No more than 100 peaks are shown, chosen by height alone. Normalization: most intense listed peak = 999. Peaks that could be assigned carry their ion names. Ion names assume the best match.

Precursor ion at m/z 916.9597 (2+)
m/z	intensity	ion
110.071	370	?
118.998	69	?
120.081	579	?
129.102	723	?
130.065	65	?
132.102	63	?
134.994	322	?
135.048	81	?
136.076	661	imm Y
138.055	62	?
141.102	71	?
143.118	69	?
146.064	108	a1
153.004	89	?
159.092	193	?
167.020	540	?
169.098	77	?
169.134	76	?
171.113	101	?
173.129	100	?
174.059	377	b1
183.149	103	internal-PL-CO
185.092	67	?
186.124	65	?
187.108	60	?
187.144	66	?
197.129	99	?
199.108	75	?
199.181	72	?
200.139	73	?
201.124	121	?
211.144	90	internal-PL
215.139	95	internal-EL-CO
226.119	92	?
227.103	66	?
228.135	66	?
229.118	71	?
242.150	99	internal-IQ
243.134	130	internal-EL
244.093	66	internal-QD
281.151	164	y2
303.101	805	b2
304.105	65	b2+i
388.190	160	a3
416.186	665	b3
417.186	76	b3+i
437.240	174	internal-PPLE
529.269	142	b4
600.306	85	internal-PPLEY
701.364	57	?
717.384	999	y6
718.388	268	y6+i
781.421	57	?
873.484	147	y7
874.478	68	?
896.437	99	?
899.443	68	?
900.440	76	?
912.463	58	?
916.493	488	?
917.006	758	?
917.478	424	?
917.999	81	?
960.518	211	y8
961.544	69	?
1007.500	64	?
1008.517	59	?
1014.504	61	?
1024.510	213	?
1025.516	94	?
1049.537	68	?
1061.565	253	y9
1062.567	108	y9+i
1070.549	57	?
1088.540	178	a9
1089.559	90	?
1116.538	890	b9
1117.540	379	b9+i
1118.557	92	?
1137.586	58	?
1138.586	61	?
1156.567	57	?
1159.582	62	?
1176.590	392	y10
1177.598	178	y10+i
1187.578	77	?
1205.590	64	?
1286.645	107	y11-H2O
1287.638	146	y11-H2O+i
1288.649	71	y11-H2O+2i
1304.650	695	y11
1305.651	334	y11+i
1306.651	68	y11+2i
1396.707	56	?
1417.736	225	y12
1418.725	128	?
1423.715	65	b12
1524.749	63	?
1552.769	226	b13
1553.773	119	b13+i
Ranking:
1. (+42.01)-MELIQDTSRPPLEYV 99%
PTMs: acetylation on the N-terminus | Chemical formula: C81H129N19O27S | Monoisotopic mass: 1831.9026 Da | Share of listed intensity explained: 55% | Bond coverage: 11 of 14 | Residues the ladder does not order: P10-L12, Y14-V15

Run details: Species in the dataset: Escherichia coli and Homo sapiens. Recorded for this sample: strain: A549; material: cells. Protease treatment was omitted before the peptides were measured. How were the spectra acquired? On Orbitrap Exploris 480, using HCD.